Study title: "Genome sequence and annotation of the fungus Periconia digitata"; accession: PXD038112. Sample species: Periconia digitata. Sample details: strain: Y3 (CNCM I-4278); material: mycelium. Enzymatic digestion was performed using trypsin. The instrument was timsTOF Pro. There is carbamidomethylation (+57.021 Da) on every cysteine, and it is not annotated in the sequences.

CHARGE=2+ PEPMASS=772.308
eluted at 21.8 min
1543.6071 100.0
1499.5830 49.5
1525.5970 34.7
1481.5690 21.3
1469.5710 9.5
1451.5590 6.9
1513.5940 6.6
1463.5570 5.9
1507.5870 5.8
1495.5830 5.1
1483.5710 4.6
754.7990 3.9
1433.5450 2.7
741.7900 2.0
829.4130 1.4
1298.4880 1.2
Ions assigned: no assignments
Candidate sequences: none found
Neutral mass: 1542.601 Da